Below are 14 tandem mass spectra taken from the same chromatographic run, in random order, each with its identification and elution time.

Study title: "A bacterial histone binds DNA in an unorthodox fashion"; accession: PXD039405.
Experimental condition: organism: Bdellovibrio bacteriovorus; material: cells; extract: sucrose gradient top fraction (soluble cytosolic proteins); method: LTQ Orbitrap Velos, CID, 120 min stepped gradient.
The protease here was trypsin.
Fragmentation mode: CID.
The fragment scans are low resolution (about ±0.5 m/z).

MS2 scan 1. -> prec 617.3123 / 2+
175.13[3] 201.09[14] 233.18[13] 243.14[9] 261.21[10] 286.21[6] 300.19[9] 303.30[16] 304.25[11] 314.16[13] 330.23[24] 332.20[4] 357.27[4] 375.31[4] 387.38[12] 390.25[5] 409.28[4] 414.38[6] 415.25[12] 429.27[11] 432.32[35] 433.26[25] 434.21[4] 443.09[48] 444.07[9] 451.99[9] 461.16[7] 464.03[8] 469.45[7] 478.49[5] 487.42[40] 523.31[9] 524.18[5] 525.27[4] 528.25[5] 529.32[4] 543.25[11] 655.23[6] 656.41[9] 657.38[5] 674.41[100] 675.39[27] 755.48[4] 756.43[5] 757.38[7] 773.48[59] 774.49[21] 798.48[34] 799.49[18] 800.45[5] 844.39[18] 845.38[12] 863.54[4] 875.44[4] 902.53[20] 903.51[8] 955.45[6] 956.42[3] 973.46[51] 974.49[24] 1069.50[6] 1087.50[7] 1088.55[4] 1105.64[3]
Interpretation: EMAEVLEERK 99%
Annotated peaks: a(2) 233.18, b(2)-H2O 243.14, b(2) 261.21, y(2)-NH3 286.21, y(2) 303.30, b(3)-H2O 314.16, b(3) 332.20, y(6)^2+ 387.38, y(3)-NH3 415.25, y(3) 432.32, b(4)-H2O 443.09, b(4)-H2O M+1 444.07, y(7)^2+ 451.99, b(4) 461.16, y(8)^2+ 487.42, y(4)-H2O or b(5)-NH3 543.25, y(5)-H2O 656.41, y(5) 674.41, y(5) M+1 675.39, y(6)-H2O 755.48, y(6)-NH3 756.43, y(6) 773.48, y(6) M+1 774.49, y(7) 902.53, y(8)-H2O 955.45, y(8)-H2O M+1 956.42, y(8) 973.46, y(8) M+1 974.49, b(9)-H2O 1069.50, b(9) 1087.50, b(9) M+1 1088.55
Recorded at 55.2 min

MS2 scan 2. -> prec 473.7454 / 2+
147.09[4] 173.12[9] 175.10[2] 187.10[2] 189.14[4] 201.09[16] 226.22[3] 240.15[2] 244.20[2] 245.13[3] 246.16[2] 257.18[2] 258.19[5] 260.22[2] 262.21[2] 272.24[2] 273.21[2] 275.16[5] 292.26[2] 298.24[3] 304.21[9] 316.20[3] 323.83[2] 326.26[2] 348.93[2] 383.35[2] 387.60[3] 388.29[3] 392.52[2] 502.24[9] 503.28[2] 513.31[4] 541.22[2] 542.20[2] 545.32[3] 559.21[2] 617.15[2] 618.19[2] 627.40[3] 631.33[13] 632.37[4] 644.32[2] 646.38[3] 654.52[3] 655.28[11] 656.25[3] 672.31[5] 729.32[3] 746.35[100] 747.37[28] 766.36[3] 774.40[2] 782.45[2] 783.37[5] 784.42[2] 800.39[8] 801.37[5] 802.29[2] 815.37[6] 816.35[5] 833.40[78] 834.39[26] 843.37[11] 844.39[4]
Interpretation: ISDENIQK 99%
Annotated peaks: y(1) 147.09, a(2) 173.12, b(2) 201.09, y(2)-NH3 258.19, y(2) 275.16, b(3)-H2O 298.24, y(3) 388.29, y(4) 502.24, y(4) M+1 503.28, b(5)-H2O 541.22, b(5) 559.21, y(5) 631.33, y(5) M+1 632.37, b(6)-NH3 655.28, b(6)-NH3 M+1 656.25, b(6) 672.31, y(6)-NH3 729.32, y(6) 746.35, y(6) M+1 747.37, b(7)-NH3 783.37, b(7)-NH3 M+1 784.42, b(7) 800.39, b(7) M+1 801.37, y(7)-H2O 815.37, y(7) 833.40, y(7) M+1 834.39
Recorded at 35.3 min

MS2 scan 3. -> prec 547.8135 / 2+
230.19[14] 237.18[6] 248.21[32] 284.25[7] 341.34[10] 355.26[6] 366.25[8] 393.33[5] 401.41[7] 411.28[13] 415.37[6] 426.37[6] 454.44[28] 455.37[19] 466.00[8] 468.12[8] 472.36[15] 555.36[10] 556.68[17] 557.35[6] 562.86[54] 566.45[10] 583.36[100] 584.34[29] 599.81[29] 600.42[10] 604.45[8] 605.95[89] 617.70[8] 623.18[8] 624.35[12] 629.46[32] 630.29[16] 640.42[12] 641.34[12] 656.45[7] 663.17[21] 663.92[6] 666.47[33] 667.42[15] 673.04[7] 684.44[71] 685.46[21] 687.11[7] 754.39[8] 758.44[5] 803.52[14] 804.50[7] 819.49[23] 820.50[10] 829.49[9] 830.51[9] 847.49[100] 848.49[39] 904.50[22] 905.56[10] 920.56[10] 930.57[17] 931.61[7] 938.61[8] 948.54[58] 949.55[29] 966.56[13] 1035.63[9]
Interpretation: RAILETYTK 99%
Annotated peaks: y(2)-H2O 230.19, y(2) 248.21, b(3) 341.34, y(3)-H2O 393.33, y(3) 411.28, a(4) 426.37, b(4) 454.44, a(5) 555.36, b(5)-NH3 566.45, b(5) 583.36, b(5) M+1 584.34, y(5)-NH3 624.35, y(5) 641.34, a(6) 656.45, b(6)-H2O 666.47, b(6) 684.44, b(6) M+1 685.46, y(6) 754.39, a(7) 819.49, b(7)-H2O 829.49, b(7)-NH3 830.51, b(7) 847.49, b(7) M+1 848.49, y(8)-H2O or a(8) 920.56, b(8)-H2O 930.57, y(8) 938.61, b(8) 948.54, b(8) M+1 949.55
Recorded at 47.8 min

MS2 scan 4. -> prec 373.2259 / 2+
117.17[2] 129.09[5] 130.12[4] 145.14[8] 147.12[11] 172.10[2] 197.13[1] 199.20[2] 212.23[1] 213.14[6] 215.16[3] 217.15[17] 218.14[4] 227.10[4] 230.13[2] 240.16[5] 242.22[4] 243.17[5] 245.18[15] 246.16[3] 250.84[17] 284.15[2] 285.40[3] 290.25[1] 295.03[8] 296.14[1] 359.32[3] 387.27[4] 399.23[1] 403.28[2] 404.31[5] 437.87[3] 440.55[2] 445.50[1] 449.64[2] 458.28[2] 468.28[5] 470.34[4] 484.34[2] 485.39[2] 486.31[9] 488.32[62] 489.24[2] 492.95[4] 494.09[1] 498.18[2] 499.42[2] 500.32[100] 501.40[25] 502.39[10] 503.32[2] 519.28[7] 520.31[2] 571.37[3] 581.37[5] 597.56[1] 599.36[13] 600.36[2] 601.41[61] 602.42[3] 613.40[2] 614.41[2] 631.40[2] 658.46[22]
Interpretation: SGLEVLK 99%
Annotated peaks: a(2) 117.17, y(1)-H2O 129.09, b(2) 145.14, y(1) 147.12, b(3)-H2O 240.16, y(2)-H2O 242.22, y(2)-NH3 243.17, y(3) 359.32, b(4) 387.27, b(5)-H2O 468.28, y(4)-H2O 470.34, b(5) 486.31, y(4) 488.32, y(4) M+1 489.24, a(6) 571.37, b(6)-H2O 581.37, b(6) 599.36, b(6) M+1 600.36, y(5) 601.41, y(5) M+1 602.42, y(6) 658.46
Recorded at 62.5 min

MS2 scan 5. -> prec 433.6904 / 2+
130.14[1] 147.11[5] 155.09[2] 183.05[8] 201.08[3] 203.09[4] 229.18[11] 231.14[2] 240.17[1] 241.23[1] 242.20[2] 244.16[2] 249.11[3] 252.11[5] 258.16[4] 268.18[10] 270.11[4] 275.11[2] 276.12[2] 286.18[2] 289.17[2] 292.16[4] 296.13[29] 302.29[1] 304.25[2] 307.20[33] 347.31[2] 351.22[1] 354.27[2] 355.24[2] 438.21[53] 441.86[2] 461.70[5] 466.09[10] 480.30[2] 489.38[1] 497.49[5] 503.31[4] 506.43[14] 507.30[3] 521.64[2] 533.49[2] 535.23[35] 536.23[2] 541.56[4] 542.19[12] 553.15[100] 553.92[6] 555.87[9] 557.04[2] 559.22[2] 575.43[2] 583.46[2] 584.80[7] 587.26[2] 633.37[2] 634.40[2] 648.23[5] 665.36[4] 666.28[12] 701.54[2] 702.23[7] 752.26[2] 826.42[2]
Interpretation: EALDMC(cam)K 99%
Annotated peaks: y(1) 147.11, b(2)-H2O 183.05, b(2) 201.08, y(4)-H2O^2+ 268.18, b(3)-H2O 296.13, y(2) 307.20, y(3) 438.21, y(4)-H2O 535.23, b(5)-H2O 542.19, y(4) 553.15, y(5)-H2O 648.23, y(5) 666.28, b(6)-H2O 702.23
Recorded at 44.9 min

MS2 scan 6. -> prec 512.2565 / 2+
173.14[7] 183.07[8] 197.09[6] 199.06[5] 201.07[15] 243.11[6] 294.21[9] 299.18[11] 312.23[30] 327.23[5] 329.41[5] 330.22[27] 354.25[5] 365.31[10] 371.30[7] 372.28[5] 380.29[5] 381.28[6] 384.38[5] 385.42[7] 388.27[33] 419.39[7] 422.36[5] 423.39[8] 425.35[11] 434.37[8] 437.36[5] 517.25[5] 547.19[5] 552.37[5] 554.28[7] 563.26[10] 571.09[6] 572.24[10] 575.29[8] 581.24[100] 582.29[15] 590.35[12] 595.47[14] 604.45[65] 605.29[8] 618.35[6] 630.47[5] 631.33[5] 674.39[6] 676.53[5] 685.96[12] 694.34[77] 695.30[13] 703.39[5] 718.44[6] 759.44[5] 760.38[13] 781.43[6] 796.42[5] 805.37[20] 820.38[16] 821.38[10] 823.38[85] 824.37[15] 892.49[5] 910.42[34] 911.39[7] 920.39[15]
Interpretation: LSEIESAM(ox)K 99%
Annotated peaks: a(2) 173.14, b(2)-H2O 183.07, b(2) 201.07, y(2) 294.21, b(3)-H2O 312.23, b(3) 330.22, y(3) 365.31, b(5)-H2O 554.28, y(5)-H2O 563.26, b(5) 572.24, y(5) 581.24, y(5) M+1 582.29, y(6) 694.34, y(6) M+1 695.30, y(7)-H2O 805.37, y(7) 823.38, y(7) M+1 824.37, y(8)-H2O 892.49, y(8) 910.42, y(8) M+1 911.39
Recorded at 41.3 min

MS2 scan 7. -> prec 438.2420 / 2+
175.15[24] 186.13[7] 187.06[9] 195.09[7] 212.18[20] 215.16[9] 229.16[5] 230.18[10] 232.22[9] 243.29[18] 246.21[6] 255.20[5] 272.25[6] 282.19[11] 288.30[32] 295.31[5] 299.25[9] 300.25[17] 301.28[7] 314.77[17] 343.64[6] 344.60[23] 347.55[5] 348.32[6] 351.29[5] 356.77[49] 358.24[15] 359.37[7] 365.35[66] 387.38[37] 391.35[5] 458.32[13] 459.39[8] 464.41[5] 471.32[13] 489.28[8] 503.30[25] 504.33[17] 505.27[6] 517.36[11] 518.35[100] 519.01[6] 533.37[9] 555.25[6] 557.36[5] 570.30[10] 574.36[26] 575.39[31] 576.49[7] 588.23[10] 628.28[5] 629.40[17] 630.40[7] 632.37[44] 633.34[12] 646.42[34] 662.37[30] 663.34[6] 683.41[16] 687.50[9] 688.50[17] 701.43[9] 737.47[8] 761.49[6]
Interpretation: AGTQMVIR 99%
Annotated peaks: y(1) 175.15, b(3)-H2O 212.18, b(3) 230.18, y(2) 288.30, b(4) 358.24, y(3) 387.38, b(5)-H2O 471.32, b(5) 489.28, y(4) 518.35, b(6)-H2O 570.30, b(6) 588.23, y(5)-NH3 629.40, y(5)-NH3 M+1 630.40, y(5) 646.42, b(7)-H2O 683.41, b(7) 701.43
Recorded at 46.4 min

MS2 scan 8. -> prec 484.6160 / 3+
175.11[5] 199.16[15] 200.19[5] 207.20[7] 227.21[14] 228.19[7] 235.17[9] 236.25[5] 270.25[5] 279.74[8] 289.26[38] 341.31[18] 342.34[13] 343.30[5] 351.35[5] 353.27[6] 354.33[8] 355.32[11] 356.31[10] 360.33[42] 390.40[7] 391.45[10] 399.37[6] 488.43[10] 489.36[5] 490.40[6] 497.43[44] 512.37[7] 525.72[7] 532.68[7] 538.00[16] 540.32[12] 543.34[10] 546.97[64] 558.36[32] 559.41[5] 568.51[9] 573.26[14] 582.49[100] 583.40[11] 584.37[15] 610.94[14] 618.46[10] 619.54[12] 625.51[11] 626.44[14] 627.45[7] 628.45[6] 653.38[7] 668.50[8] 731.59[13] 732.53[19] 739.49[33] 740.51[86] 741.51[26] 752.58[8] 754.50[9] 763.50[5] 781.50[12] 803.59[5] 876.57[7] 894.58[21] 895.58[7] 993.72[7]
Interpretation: EIRPGDLIVVAGGR 99%
Annotated peaks: y(1) 175.11, y(6)^2+ 279.74, y(3) 289.26, y(4) 360.33, b(7)^2+ 391.45, b(3) 399.37, b(9)-H2O^2+ 488.43, b(9)^2+ 497.43, b(10)-H2O^2+ 538.00, y(6)-H2O 540.32, b(10)^2+ 546.97, y(6) 558.36, y(6) M+1 559.41, b(11)^2+ 582.49, b(12)^2+ 610.94, b(6) 668.50, b(7)-H2O 763.50, b(7) 781.50, b(8)-H2O 876.57, b(8) 894.58, b(8) M+1 895.58, b(9) 993.72
Recorded at 101.9 min

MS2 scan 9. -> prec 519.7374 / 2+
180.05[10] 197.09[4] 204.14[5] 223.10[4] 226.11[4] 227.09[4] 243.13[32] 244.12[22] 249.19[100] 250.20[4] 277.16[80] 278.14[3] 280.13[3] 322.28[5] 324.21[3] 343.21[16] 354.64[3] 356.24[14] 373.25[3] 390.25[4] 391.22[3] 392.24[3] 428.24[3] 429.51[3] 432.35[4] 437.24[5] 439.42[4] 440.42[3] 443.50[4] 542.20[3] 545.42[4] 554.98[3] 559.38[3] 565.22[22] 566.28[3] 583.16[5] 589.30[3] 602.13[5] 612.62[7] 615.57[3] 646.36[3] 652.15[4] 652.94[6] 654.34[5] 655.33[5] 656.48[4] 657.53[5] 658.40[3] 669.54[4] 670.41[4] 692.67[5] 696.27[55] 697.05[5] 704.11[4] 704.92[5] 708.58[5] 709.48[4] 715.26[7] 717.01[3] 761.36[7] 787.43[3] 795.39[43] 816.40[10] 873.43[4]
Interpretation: DQVMDQFR 98%
Annotated peaks: b(2)-H2O 226.11, b(2) 244.12, y(2) 322.28, b(3) 343.21, y(4) 565.22, y(4) M+1 566.28, b(5) 589.30, y(5) 696.27, y(6) 795.39
Recorded at 79.7 min

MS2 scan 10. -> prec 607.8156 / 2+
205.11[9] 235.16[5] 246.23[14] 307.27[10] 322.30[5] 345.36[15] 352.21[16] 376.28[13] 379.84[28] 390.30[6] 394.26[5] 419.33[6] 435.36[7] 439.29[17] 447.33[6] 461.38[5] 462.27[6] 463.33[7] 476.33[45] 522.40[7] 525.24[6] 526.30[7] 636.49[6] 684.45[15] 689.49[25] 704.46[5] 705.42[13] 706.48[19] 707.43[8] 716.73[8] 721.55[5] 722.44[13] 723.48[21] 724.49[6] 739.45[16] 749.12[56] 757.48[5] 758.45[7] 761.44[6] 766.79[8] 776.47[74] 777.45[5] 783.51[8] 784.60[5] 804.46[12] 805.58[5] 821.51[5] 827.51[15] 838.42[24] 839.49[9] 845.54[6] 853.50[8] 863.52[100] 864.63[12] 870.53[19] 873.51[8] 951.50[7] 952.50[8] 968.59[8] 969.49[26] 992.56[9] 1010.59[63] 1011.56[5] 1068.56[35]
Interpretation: GFFSSNVMVVK 99%
Annotated peaks: b(2) 205.11, y(2) 246.23, y(3) or y(6)^2+ 345.36, b(3) 352.21, y(7)-H2O^2+ 379.84, b(4) 439.29, y(4) 476.33, b(5) 526.30, y(6) 689.49, b(7)-NH3 722.44, b(7) 739.45, y(7)-H2O 758.45, y(7) 776.47, y(7) M+1 777.45, y(8)-H2O 845.54, b(8)-NH3 853.50, y(8) 863.52, y(8) M+1 864.63, b(8) 870.53, b(9)-H2O 951.50, b(9)-NH3 952.50, b(9) 969.49, y(9)-H2O 992.56, y(9) 1010.59, y(9) M+1 1011.56, b(10) 1068.56
Recorded at 111.7 min

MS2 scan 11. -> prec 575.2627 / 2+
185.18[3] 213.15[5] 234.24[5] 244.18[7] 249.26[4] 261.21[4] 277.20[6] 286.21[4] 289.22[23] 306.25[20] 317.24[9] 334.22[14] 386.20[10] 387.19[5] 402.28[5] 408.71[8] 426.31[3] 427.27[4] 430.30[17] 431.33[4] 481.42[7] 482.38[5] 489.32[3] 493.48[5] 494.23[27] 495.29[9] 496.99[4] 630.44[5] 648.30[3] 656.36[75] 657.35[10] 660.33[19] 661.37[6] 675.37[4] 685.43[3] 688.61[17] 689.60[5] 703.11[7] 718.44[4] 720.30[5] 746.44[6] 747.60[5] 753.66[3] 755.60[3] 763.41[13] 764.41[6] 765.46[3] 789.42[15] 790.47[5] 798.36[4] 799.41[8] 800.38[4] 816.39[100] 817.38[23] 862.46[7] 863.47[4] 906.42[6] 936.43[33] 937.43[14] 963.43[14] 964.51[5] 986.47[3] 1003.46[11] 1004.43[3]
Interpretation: WFC(cam)PEPWK 99%
Annotated peaks: a(2) 306.25, b(2) 334.22, y(6)^2+ 408.71, y(3) 430.30, y(3) M+1 431.33, b(3) 494.23, b(3) M+1 495.29, y(5) 656.36, y(5) M+1 657.35, b(5) 720.30, a(6) 789.42, y(6)-H2O 798.36, b(6)-H2O or y(6)-NH3 799.41, y(6) 816.39, b(6) 817.38, y(7) 963.43, y(7) M+1 964.51, b(7) 1003.46, b(7) M+1 1004.43
Recorded at 111.4 min

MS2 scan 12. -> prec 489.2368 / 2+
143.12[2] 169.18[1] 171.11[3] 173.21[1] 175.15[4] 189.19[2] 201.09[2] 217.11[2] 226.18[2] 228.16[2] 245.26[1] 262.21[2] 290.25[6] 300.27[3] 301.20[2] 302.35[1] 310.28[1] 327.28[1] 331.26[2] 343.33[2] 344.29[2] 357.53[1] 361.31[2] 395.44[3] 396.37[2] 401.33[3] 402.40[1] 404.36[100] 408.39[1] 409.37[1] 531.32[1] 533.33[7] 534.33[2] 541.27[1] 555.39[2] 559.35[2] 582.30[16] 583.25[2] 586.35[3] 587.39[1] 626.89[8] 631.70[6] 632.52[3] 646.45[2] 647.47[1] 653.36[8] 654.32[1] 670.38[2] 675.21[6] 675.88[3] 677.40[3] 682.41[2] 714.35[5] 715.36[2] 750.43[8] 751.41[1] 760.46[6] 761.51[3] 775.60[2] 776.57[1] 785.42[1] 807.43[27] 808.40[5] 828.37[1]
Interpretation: GIGPAYEDR 99%
Annotated peaks: b(2) 171.11, y(1) 175.15, b(3) 228.16, y(2) 290.25, y(3)-H2O 401.33, y(7)^2+ 404.36, b(6) 559.35, y(4) 582.30, y(4) M+1 583.25, y(5) 653.36, y(5) M+1 654.32, b(7)-H2O 670.38, y(6) 750.43, y(6) M+1 751.41, y(7) 807.43, y(7) M+1 808.40
Recorded at 50.0 min

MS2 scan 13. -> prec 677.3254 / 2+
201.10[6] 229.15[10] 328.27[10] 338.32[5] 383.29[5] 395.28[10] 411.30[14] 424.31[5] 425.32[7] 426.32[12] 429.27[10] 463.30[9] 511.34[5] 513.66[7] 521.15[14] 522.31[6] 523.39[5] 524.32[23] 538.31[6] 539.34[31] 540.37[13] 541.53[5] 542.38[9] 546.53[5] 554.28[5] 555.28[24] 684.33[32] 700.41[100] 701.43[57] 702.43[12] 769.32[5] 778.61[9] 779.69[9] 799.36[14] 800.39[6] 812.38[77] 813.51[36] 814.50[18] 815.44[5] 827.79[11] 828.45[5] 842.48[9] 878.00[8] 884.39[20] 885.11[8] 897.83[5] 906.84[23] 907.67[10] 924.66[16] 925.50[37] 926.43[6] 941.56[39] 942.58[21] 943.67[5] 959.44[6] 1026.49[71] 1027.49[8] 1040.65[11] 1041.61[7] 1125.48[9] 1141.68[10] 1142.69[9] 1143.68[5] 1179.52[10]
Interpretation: DLVTLQEC(cam)GYR 99%
Annotated peaks: a(2) 201.10, b(2) 229.15, b(3) 328.27, y(2) 338.32, y(3) 395.28, b(4)-H2O 411.30, b(4) 429.27, y(7)^2+ 463.30, b(5)-H2O 524.32, y(4)-NH3 538.31, b(5) 542.38, y(9)-H2O^2+ 554.28, y(4) 555.28, y(5) 684.33, b(7) 799.36, b(7) M+1 800.39, y(6) 812.38, y(6) M+1 813.51, y(7) 925.50, y(7) M+1 926.43, b(8)-H2O 941.56, b(8)-H2O M+1 942.58, b(8) 959.44, y(8) 1026.49, y(8) M+1 1027.49, y(9) 1125.48, b(10) 1179.52
Recorded at 98.8 min

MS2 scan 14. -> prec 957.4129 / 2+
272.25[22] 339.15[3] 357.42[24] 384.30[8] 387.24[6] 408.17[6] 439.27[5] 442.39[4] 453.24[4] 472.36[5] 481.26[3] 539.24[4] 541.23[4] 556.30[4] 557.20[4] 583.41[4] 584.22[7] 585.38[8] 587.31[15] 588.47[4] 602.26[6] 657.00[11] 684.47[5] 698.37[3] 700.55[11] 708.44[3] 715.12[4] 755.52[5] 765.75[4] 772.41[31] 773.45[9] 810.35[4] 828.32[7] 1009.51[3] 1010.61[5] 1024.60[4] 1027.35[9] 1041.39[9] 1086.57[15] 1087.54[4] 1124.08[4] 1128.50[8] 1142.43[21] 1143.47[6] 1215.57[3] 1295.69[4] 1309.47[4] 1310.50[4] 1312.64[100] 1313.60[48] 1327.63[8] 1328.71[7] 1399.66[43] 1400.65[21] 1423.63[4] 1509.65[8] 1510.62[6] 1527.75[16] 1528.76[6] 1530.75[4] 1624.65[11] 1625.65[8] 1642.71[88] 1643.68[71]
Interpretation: YGYMSPEQADGQSIDPR 90%
Annotated peaks: y(2) 272.25, b(3) 384.30, y(3) 387.24, b(5)-H2O 584.22, y(5) 587.31, y(5) M+1 588.47, b(5) 602.26, y(12)^2+ 657.00, y(6)-NH3 698.37, y(13)^2+ 700.55, y(7) 772.41, y(7) M+1 773.45, b(7)-H2O 810.35, b(7) 828.32, b(9)-H2O 1009.51, b(9) 1027.35, y(10) 1086.57, y(10) M+1 1087.54, b(10) 1142.43, b(10) M+1 1143.47, y(11) 1215.57, y(12)-NH3 1295.69, b(12)-H2O 1309.47, y(12) 1312.64, y(12) M+1 1313.60, b(12) 1327.63, b(12) M+1 1328.71, y(13) 1399.66, y(13) M+1 1400.65, b(14)-H2O 1509.65, b(14) 1527.75, b(14) M+1 1528.76, y(14) 1530.75, b(15)-H2O 1624.65, b(15) 1642.71, b(15) M+1 1643.68
Recorded at 90.9 min